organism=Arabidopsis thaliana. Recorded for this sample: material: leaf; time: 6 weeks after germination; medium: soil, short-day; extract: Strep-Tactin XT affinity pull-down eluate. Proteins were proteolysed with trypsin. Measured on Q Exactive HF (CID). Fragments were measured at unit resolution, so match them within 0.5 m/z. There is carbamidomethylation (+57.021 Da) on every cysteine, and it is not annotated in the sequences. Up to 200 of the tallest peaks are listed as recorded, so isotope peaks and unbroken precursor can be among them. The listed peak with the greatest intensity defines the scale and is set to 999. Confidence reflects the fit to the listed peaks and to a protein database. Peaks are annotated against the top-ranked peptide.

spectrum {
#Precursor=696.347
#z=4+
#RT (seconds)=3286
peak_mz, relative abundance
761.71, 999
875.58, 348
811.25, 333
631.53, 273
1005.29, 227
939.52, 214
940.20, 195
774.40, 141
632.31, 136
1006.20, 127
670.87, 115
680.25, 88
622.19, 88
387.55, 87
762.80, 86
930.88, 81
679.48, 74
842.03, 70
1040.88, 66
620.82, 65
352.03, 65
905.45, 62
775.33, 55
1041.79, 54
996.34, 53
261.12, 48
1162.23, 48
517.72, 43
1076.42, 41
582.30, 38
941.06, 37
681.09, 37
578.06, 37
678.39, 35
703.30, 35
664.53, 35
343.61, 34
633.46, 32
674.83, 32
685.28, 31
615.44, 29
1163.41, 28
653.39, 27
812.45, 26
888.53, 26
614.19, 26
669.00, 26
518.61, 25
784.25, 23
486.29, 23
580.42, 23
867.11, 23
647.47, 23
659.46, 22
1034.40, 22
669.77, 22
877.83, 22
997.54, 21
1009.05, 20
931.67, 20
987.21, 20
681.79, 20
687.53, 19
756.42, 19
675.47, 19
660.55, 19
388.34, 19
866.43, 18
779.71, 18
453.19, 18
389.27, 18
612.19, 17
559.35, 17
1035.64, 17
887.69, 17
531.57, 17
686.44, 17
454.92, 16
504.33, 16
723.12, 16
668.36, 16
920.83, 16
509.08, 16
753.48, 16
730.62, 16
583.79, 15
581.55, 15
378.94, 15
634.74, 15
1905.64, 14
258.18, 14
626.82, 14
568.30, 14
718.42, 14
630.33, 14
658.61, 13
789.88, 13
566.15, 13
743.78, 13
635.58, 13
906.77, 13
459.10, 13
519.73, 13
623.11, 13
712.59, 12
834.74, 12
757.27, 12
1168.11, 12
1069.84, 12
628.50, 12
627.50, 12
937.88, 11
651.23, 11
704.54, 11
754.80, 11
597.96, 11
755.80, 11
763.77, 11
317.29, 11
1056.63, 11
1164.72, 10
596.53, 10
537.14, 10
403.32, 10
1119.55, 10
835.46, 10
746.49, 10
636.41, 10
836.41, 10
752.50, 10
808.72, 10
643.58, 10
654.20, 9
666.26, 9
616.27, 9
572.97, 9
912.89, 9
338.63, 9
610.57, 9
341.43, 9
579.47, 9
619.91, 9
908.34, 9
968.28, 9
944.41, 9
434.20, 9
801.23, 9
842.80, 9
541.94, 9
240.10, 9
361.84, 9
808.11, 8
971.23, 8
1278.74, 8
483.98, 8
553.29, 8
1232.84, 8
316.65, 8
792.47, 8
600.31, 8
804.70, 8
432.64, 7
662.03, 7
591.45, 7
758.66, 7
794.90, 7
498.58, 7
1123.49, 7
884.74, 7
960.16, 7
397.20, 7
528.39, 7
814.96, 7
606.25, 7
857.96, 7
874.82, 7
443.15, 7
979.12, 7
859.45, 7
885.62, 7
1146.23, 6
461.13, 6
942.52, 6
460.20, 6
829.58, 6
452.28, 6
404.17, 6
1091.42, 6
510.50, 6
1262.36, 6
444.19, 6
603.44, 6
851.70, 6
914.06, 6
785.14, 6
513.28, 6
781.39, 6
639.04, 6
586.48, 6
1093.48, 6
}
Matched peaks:
761.71 y12^2+
811.25 y13^2+ +V
939.52 y15^2+ +EQ
1005.29 y16^2+ +M
784.25 y20^3+
261.12 b2 +LM(ox)
703.30 b7
774.40 b8 +A
387.55 b8^2+
905.45 b9 +M
1034.40 b10 +E
631.53 b12^2+ +QV
486.29 b5-18
685.28 b7-18
888.53 b9-17
622.19 b12-18^2+
680.25 y5 or y11^2+
930.88 y15-18^2+ or y15-17^2+
686.44 b7-18 13C
775.33 b8 13C
Matches: {"LM(ox)TAAQAAMEQVYEAEYVSLHVRR": "confident"}
Modified residues: oxidation on M2 | Monoisotopic mass: 2781.3578 Da | Cleavages seen: 8 of 23 | Observed mass: 2781.359 Da | Residues the ladder does not order: L1-M2, T3-A4, A5-A7, Y13-R24